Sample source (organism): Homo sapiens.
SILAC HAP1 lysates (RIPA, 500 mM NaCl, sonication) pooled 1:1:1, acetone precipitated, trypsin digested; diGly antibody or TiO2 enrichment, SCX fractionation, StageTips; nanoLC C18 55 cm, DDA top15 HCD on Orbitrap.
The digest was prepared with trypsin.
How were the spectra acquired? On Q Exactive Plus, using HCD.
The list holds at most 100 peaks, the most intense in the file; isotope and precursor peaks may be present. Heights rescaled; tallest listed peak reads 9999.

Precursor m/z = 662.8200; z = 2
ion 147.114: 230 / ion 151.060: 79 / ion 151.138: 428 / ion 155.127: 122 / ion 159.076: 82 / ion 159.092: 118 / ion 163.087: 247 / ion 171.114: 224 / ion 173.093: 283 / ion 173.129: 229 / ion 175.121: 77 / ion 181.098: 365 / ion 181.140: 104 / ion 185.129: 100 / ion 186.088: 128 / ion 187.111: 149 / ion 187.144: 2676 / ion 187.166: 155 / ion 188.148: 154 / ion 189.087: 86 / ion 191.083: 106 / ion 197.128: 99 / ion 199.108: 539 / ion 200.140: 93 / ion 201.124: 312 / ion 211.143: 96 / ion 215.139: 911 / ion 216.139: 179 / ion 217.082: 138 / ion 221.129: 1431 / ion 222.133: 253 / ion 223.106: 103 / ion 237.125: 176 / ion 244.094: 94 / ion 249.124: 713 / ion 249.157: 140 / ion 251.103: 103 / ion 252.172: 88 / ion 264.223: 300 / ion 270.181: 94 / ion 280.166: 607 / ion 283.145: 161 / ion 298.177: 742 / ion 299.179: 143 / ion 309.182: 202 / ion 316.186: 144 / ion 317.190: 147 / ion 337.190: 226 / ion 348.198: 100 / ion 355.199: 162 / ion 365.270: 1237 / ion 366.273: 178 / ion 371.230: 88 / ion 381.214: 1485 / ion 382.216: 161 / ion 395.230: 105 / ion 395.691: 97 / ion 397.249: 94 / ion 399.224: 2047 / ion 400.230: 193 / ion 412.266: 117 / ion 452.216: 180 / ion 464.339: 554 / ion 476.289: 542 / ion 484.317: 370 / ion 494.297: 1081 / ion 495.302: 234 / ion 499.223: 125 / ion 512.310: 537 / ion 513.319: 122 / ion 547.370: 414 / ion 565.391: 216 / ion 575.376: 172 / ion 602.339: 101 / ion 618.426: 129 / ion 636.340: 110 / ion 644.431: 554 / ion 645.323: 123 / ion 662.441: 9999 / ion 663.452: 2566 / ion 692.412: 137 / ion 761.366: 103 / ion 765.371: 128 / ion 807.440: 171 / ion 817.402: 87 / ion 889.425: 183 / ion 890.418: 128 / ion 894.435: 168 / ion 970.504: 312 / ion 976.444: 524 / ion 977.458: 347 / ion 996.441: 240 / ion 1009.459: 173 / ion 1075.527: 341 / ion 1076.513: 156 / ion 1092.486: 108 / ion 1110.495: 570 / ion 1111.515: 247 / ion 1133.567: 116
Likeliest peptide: TLTDEELADW(kyn)K
Chance of being right: 90%
Formula: C57H89N13O23 | Intensity explained: 16% | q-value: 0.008 | Protein match: Signal transducer and activator of transcription 3 (STAT3, P40763) | Location: 234-244 | Taxon: Homo sapiens | Neutral mass: 1323.625 Da
Peak assignments:
a2: 187.14
b2: 215.14
b3-H2O: 298.18
y9: 1110.50
y1: 147.11
y2: 337.19
y3: 452.22
b2 isotope: 216.14
y8: 1009.46
y7: 894.44
a2 isotope: 188.15
b3: 316.19
b3-H2O isotope: 299.18
y6: 765.37
imm W: 159.09
y5: 636.34
y9-H2O: 1092.49
b2-H2O: 197.13